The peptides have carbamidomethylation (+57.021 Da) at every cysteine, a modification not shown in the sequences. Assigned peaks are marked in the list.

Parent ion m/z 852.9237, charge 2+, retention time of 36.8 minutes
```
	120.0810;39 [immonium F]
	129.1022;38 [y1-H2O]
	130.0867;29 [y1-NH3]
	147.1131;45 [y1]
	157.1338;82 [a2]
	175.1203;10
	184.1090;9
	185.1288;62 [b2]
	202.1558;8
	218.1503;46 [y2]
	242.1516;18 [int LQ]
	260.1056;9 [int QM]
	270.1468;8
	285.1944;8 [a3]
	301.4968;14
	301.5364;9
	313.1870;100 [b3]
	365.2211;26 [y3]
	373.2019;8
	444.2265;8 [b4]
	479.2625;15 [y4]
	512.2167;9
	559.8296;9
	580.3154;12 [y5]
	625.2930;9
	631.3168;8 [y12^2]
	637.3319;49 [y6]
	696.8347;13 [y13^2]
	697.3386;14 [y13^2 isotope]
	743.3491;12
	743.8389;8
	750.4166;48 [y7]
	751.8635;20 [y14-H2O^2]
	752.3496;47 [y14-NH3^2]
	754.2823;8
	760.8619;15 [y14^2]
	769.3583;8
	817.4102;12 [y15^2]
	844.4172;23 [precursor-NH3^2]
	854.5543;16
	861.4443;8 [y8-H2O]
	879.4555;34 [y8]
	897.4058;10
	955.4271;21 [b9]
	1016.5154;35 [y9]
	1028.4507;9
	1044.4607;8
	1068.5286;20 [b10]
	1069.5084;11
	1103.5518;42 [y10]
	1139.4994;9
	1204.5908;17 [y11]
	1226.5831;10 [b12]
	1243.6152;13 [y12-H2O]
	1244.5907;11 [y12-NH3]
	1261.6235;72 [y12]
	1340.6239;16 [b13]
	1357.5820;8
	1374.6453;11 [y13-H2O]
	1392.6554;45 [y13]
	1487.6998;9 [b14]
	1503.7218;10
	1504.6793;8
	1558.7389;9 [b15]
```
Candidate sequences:
#1 ALQMGTSHELGTNFAK (0.99)
Molecular formula: C73H117N21O24S; Theoretical neutral mass: 1703.8301 Da; Matched intensity: 84%; Taxon: Streptomyces peucetius; Stretches of unproven order: none

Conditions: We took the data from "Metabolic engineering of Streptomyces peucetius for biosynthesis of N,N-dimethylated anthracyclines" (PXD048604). Sample from Streptomyces peucetius subsp. caesius. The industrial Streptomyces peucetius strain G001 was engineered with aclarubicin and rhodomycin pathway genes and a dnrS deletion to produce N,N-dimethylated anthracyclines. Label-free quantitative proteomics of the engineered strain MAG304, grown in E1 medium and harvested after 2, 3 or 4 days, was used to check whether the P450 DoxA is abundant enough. Proteolysis: trypsin. Fragmentation was carried out by HCD, with Q Exactive HF as the instrument.